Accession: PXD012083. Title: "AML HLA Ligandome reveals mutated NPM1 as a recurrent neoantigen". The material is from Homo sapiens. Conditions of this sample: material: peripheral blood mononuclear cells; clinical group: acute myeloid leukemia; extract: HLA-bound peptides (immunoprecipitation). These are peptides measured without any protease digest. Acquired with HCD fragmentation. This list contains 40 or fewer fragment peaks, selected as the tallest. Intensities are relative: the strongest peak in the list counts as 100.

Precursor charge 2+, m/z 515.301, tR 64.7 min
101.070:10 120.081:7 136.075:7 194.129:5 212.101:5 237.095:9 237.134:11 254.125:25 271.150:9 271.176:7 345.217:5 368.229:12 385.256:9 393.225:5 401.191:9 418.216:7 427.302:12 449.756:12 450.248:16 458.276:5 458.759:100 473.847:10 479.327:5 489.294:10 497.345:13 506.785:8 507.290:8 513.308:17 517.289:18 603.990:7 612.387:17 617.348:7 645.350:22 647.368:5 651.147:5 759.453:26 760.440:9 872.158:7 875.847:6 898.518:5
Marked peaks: 101.07 -> imm Q, 120.08 -> imm F, 254.13 -> b2-NH3, 271.15 -> b2, 271.18 -> y2-NH3, 368.23 -> y3-NH3, 385.26 -> y3, 401.19 -> b3-NH3, 418.22 -> b3, 449.76 -> b7^2, 458.28 -> y7^2, 489.29 -> a4, 506.79 -> precursor-NH3^2, 507.29 -> precursor-NH3^2 isotope, 513.31 -> y4, 517.29 -> b4, 612.39 -> y5, 617.35 -> a5, 645.35 -> b5, 759.45 -> y6, 898.52 -> b7
Top candidate: NRFVQPRL
P(correct): 0.99
PTMs: none
Calculated monoisotopic mass: 1028.5879 Da
Intensity explained: 51%
Bond coverage: 6 of 7
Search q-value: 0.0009
Taxon: Homo sapiens
Stretches of unproven order: P6-R7